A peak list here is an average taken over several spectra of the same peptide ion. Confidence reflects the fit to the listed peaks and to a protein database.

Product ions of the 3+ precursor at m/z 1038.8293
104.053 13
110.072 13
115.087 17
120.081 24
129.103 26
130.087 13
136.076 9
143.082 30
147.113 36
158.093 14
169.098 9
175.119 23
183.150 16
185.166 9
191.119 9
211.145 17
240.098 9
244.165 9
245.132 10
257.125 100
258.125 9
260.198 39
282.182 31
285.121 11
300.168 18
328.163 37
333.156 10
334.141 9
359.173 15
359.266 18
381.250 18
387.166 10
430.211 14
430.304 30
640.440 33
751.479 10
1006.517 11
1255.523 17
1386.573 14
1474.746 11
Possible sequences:
#1 AANAFDVDGETAAMLVSVAM[Oxidation]NDDQPIAVLK with a sodium ion in place of a proton (+21.982 Da); the site is not settled, probability 55%
#2 AANAFDVDGETAAMLVSVAM[Oxidation]NDDQPLAVLK with a sodium ion in place of a proton (+21.982 Da) (unlocalised), probability 30%
Fragment matches for the leading candidate: 104.053 = imm M; 115.087 = a2; 120.081 = imm F; 129.103 = y1-H2O; 130.087 = y1-NH3; 143.082 = b2; 147.113 = y1; 183.150 = int(PI-CO); 211.145 = int(PI); 240.098 = b3-NH3; 245.132 = int(ML); 257.125 = b3; 258.125 = b3 M+1; 260.198 = y2; 282.182 = int(PIA); 300.168 = a4; 328.163 = b4; 333.156 = int(NAF); 334.141 = int(AFD); 359.266 = y3; 381.250 = int(PIAV); 430.304 = y4; 640.440 = y6; 751.479 = y7-NH3; 1255.523 = b13; 1386.573 = b14

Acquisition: Species of origin: Escherichia coli. These are HCD spectra.